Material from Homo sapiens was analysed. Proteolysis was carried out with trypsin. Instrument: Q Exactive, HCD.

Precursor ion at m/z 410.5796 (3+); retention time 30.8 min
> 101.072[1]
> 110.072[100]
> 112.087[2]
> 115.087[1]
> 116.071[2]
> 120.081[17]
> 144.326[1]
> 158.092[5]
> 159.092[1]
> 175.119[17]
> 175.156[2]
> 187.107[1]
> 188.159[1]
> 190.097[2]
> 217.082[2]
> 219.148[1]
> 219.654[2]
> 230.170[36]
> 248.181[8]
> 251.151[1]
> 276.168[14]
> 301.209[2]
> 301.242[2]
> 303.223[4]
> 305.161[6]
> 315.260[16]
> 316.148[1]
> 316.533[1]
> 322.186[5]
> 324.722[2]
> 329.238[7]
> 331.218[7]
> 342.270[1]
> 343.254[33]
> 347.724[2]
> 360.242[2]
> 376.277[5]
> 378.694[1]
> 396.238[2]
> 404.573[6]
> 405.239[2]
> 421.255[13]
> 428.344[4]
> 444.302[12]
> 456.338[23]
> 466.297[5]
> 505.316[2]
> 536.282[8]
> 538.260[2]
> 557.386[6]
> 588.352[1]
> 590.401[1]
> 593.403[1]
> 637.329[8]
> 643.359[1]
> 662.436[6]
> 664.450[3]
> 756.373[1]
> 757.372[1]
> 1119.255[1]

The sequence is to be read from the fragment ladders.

Precursor m/z = 410.5796, charge = 3+, neutral mass = 1228.717 Da.

y ladder, starting at 19.018 for water plus a proton, read from the C-terminus:
y1 175.119: +156.101 = R
y2 322.186: +147.067 = F
y3 421.255: +99.069 = V
y4 536.282: +115.027 = D
y5 637.329: +101.047 = T
Taking the last y ion from MH+ leaves 592.40 = a gap, left open

Here is the b series, read from the N-terminus and starting from a proton (1.007):
b1 343.254: +342.247 = L/I with the terminal +229.16
b2 456.338: +113.084 = L/I
b3 593.403: +137.065 = H

The peptide comes out as [TMT6plex]-IIHTDVFR, calculated mass 1228.713 Da. Note that the steps do not separate L from I.

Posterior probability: 0.99
Peak identities: 110.072 imm. H; 230.170 intact tag; 343.254 b1; 456.338 b2; 120.081 imm. F; 175.119 y1; 315.260 a1; 421.255 y3; 637.329 y5; 536.282 y4; 305.161 y2-NH3; 404.573 p-H2O+++; 322.186 y2; 158.092 y1-NH3; 428.344 a2; 217.082 internal TD; 112.087 imm. R-NH3; 347.724 b4++; 405.239 b5++; 396.238 b5-H2O++; 378.694 y6-H2O++; 316.148 internal TDV; 593.403 b3; 756.373 y6-H2O; 251.151 internal IH